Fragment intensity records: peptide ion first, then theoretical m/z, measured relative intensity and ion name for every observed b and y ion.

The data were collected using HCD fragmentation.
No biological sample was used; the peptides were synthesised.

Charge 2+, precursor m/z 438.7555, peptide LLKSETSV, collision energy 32
650.336, 100 <y6>; 118.086, 67 <y1>; 205.118, 58 <y2>; 763.420, 39 <y7>; 227.175, 20 <b2>;
672.393, 17 <b6>; 759.425, 15 <b7>; 442.302, 9 <b4>; 306.166, 8 <y3>; 571.345, 7 <b5>;
355.270, 3 <b3>; 522.241, 3 <y5>; 336.700, 2 <b6^2>

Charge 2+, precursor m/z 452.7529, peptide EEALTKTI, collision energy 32
462.292, 100 <y4>; 361.245, 57 <y3>; 646.413, 42 <y6>; 259.092, 39 <b2>; 575.376, 32 <y5>;
233.150, 30 <y2>; 132.102, 28 <y1>; 330.130, 11 <b3>; 288.192, 8 <y5^2>; 773.404, 4 <b7>;
775.456, 4 <y7>; 323.710, 2 <y6^2>; 443.214, 2 <b4>

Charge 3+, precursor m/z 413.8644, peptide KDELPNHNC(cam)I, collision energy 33
474.730, 100 <b8^2>; 373.172, 92 <b3>; 417.709, 72 <b7^2>; 132.102, 67 <y1>; 486.256, 61 <b4>;
244.129, 56 <b2>; 697.352, 50 <b6>; 554.746, 17 <b9^2>; 292.133, 8 <y2>

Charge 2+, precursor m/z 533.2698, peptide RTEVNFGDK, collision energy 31
919.427, 100 <b8>; 600.310, 61 <b5>; 147.113, 47 <y1>; 804.400, 40 <b7>; 319.161, 34 <y3>;
262.140, 31 <y2>; 747.378, 24 <b6>; 466.230, 23 <y4>; 486.267, 19 <b4>; 387.199, 18 <b3>;
679.341, 9 <y6>; 909.431, 9 <y8>; 580.273, 8 <y5>; 808.384, 4 <y7>; 300.659, 1 <b5^2>

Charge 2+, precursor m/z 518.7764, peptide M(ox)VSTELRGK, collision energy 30
790.442, 100 <y7>; 247.111, 26 <b2>; 703.410, 23 <y6>; 473.319, 11 <y4>; 602.362, 11 <y5>;
334.143, 10 <b3>; 395.725, 8 <y7^2>; 889.510, 8 <y8>; 147.113, 6 <y1>; 360.235, 4 <y3>;
204.134, 2 <y2>; 445.259, 2 <y8^2>; 833.419, 2 <b7>; 352.208, 1 <y6^2>

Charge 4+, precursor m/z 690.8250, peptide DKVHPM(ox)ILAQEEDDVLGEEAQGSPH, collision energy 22
868.912, 100 <b15^2>; 819.377, 90 <b14^2>; 911.385, 66 <y9>; 925.454, 36 <b16^2>; 397.183, 34 <y4>;
596.279, 24 <y6>; 579.610, 23 <b15^3>; 725.321, 23 <y7>; 1018.486, 22 <b18^2>; 1083.007, 21 <b19^2>;
512.738, 20 <y10^2>; 1024.469, 20 <y10>; 253.130, 19 <y2>; 546.587, 17 <b14^3>; 953.964, 17 <b17^2>;
1018.974, 17 <y19^2>; 156.077, 16 <y1>; 575.308, 15 <b10^2>; 639.829, 15 <b11^2>; 525.242, 14 <y5>;
679.326, 14 <b18^3>; 854.364, 14 <y8>; 340.162, 13 <y3>; 636.312, 13 <b17^3>; 617.305, 12 <b16^3>;
722.340, 10 <b19^3>; 456.196, 9 <y9^2>; 577.309, 9 <b5>; 761.864, 9 <b13^2>; 807.713, 8 <b22^3>;
363.164, 7 <y7^2>; 469.903, 7 <b12^3>; 511.279, 7 <b9^2>; 704.350, 7 <b12^2>; 837.429, 7 <b7>;
1118.526, 6 <b20^2>; 298.643, 5 <y6^2>; 480.257, 5 <b4>; 746.019, 5 <b20^3>; 475.760, 4 <b8^2>

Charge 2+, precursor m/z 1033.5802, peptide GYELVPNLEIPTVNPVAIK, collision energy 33
938.567, 100 <y9>; 350.135, 94 <b3>; 1504.873, 65 <y14>; 463.219, 53 <b4>; 221.092, 42 <b2>;
527.355, 20 <y5>; 641.398, 19 <y6>; 1051.651, 18 <y10>; 562.287, 14 <b5>; 1180.694, 12 <y11>;
752.940, 6 <y14^2>; 1293.778, 6 <y12>; 331.234, 4 <y3>; 740.466, 4 <y7>; 147.113, 3 <y1>;
1407.821, 3 <y13>; 260.197, 2 <y2>; 841.514, 2 <y8>; 802.475, 1 <y15^2>; 886.467, 1 <b8>;
1015.509, 1 <b9>; 1603.942, 1 <y15>

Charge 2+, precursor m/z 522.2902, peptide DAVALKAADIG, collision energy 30
855.457, 100 <b9>; 758.441, 61 <y8>; 187.071, 56 <b2>; 286.140, 41 <b3>; 669.393, 31 <b7>;
687.404, 31 <y7>; 189.123, 22 <y2>; 357.177, 20 <b4>; 574.320, 18 <y6>; 857.509, 13 <y9>;
740.430, 11 <b8>; 470.261, 9 <b5>; 335.200, 4 <b7^2>; 428.232, 3 <b9^2>; 598.356, 3 <b6>

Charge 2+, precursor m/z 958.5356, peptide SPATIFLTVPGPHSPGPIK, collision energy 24
986.542, 100 <y10>; 1186.658, 24 <y12>; 1446.810, 20 <y14>; 1299.742, 15 <y13>; 1085.610, 13 <y11>;
511.324, 12 <y5>; 617.329, 9 <b6>; 930.529, 8 <b9>; 730.413, 7 <b7>; 831.461, 7 <b8>;
470.261, 5 <b5>; 1405.747, 5 <b14>; 1559.894, 4 <y15>; 357.177, 3 <b4>; 598.356, 3 <y6>;
830.975, 3 <y16^2>; 889.489, 3 <y9>; 1318.715, 3 <b13>; 650.375, 2 <y13^2>; 703.377, 2 <b14^2>;
780.451, 2 <y15^2>

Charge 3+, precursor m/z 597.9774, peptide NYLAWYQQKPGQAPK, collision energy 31
701.367, 100 <y12^2>; 597.336, 88 <y6>; 757.909, 73 <y13^2>; 665.849, 61 <y11^2>; 572.809, 56 <y10^2>;
278.114, 51 <b2>; 244.166, 42 <y2>; 391.198, 42 <b3>; 725.430, 23 <y7>; 853.489, 20 <y8>;
1144.611, 16 <y10>; 981.548, 15 <y9>; 315.203, 12 <y3>; 147.113, 11 <y1>; 491.277, 9 <y9^2>;
774.883, 7 <b13^2>; 462.235, 6 <b4>; 363.219, 3 <y7^2>; 500.283, 3 <y5>; 299.171, 2 <y6^2>;
427.248, 2 <y8^2>; 443.261, 2 <y4>; 648.314, 2 <b5>; 1330.690, 2 <y11>; 823.410, 1 <b14^2>

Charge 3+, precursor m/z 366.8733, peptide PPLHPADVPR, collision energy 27
654.357, 100 <y6>; 327.682, 53 <y6^2>; 445.256, 44 <b4>; 486.267, 37 <y4>; 557.304, 37 <y5>;
396.212, 35 <y7^2>; 371.240, 34 <y3>; 501.280, 30 <y9^2>; 272.172, 13 <y2>; 308.197, 9 <b3>;
791.416, 8 <y7>; 175.119, 5 <y1>; 223.132, 4 <b4^2>; 271.658, 4 <b5^2>; 364.690, 4 <b7^2>;
307.176, 3 <b6^2>; 195.113, 2 <b2>; 452.754, 2 <y8^2>; 728.373, 2 <b7>; 904.500, 2 <y8>

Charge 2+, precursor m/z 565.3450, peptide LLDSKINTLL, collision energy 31
885.504, 100 <b8>; 903.515, 88 <y8>; 227.175, 61 <b2>; 132.102, 35 <y1>; 1016.599, 22 <y9>;
788.488, 19 <y7>; 245.186, 18 <y2>; 557.329, 17 <b5>; 784.456, 16 <b7>; 670.413, 15 <b6>;
342.202, 14 <b3>; 443.256, 11 <b8^2>; 701.456, 5 <y6>

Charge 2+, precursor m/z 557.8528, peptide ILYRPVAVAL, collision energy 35
813.498, 100 <b7>; 912.567, 67 <b8>; 132.102, 43 <y1>; 203.139, 42 <y2>; 888.530, 31 <y8>;
983.604, 26 <b9>; 546.340, 14 <b4>; 227.175, 10 <b2>; 742.461, 8 <b6>; 1001.614, 8 <y9>;
407.253, 7 <b7^2>; 725.467, 4 <y7>; 456.787, 3 <b8^2>; 322.200, 2 <b5^2>; 371.734, 2 <b6^2>

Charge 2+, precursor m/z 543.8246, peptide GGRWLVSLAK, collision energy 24
940.536, 100 <b9>; 147.113, 93 <y1>; 218.150, 78 <y2>; 869.499, 65 <b8>; 418.266, 32 <y4>;
669.383, 30 <b6>; 756.415, 26 <b7>; 435.253, 19 <b8^2>; 331.234, 15 <y3>; 271.151, 13 <b3>;
470.772, 12 <b9^2>; 517.334, 11 <y5>; 570.315, 11 <b5>; 378.711, 10 <b7^2>; 816.498, 10 <y7>;
486.803, 4 <y8^2>; 630.419, 4 <y6>; 457.231, 2 <b4>